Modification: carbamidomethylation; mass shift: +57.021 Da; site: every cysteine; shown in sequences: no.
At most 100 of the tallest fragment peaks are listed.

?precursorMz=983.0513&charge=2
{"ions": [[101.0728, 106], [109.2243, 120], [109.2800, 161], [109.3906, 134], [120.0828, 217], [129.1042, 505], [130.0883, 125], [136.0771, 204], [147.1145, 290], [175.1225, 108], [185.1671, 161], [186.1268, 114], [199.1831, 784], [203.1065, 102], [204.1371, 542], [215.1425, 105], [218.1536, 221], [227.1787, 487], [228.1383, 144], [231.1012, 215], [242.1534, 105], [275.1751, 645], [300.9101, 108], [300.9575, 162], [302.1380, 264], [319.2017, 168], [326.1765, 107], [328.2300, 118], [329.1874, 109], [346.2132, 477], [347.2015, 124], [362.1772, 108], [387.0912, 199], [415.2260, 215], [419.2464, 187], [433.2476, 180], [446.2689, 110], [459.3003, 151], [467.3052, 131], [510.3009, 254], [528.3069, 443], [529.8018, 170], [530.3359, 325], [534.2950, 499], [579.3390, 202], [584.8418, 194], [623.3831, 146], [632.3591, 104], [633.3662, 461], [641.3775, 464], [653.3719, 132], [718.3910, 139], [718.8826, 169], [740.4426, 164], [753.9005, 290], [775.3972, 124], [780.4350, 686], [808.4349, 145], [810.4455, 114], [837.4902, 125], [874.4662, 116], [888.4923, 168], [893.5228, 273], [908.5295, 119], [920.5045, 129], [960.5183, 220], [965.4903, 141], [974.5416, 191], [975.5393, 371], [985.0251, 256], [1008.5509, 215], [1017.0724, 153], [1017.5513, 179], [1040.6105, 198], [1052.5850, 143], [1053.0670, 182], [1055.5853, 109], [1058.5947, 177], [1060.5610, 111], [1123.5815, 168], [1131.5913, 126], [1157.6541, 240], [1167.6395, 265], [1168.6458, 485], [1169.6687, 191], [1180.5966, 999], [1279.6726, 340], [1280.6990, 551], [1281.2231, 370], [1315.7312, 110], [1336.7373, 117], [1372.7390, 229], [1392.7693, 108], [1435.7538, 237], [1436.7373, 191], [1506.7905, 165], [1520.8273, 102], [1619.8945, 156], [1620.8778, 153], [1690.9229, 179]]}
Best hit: RVYPMQIGLVYDALAAGK (99%)
Mods: none
Formula: C90H145N23O24S
Explained intensity: 29%
Peak assignments: 147.11 = y(1) | 204.14 = y(2) | 275.18 = y(3) | 346.21 = y(4) | 459.30 = y(5) | 530.34 = y(6) | 808.43 = y(8) | 419.25 = b(3) | 775.40 = b(6) | 888.49 = b(7) | 1058.59 = b(9) | 529.80 = b(9)++ | 1157.65 = b(10) | 579.34 = b(10)++ | 1435.75 = b(12) | 718.39 = b(12)++ | 1506.79 = b(13) | 753.90 = b(13)++ | 1619.89 = b(14) | 810.45 = b(14)++ | 1690.92 = b(15) | 129.10 = y(1)-H2O | 130.09 = y(1)-NH3 | 186.13 = y(2)-H2O | 329.19 = y(4)-NH3 | 974.54 = precursor-NH3++ | 433.25 = int(GLVY) | 101.07 = immonium Q | 136.08 = immonium Y

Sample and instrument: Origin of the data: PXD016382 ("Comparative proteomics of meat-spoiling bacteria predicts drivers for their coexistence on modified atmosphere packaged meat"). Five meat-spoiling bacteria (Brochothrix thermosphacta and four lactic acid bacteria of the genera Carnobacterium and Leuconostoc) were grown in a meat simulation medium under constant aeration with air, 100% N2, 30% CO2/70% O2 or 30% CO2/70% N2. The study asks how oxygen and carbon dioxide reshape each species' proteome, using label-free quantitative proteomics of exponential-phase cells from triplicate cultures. Recorded for this sample: material: bacterial cells; medium: meat simulation medium; time: exponential growth phase. Protein digestion was performed with trypsin. Instrument and fragmentation method: Q Exactive HF-X, HCD.